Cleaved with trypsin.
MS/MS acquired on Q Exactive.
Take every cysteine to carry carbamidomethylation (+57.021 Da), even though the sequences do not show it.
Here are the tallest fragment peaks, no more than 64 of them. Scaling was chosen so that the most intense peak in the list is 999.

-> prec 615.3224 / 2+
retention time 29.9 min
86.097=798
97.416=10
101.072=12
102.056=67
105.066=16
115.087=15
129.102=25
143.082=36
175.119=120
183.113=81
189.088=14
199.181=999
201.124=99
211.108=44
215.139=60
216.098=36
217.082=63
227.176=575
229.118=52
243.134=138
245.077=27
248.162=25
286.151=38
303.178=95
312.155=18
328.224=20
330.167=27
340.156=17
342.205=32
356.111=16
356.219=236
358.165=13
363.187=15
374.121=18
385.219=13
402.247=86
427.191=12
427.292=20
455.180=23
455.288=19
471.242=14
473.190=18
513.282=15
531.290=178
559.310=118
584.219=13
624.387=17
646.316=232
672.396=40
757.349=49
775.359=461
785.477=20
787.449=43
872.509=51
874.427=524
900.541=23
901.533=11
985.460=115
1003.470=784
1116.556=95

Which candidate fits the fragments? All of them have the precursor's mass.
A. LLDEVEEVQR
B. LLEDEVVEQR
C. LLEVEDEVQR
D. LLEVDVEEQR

Candidate C. How many b and y ions match? 9 for A, 9 for B, 12 for C and 9 for D.

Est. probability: 0.99
Annotated peaks: {"Imm-L/I": 86.097, "Imm-Q": 101.072, "Imm-E": 102.056, "y1": 175.119, "a2": 199.181, "internal-EV-CO": 201.124, "internal-EV-H2O": 211.108, "internal-LE-CO": 215.139, "internal-ED-CO": 217.082, "b2": 227.176, "internal-EV": 229.118, "internal-LE": 243.134, "internal-ED": 245.077, "y2-NH3": 286.151, "y2": 303.178, "a3": 328.224, "internal-EVE-H2O": 340.156, "internal-LEV": 342.205, "internal-EDE-H2O": 356.111, "b3": 356.219, "internal-EVE": 358.165, "internal-EDE": 374.121, "y3-NH3": 385.219, "y3": 402.247, "a4": 427.292, "b4": 455.288, "internal-LEVE": 471.242, "internal-EVED": 473.190, "y4-H2O": 513.282, "y4": 531.290, "y5": 646.316, "y6-H2O": 757.349, "y6": 775.359, "y7": 874.427, "y8-H2O": 985.460, "y8": 1003.470, "y9": 1116.556}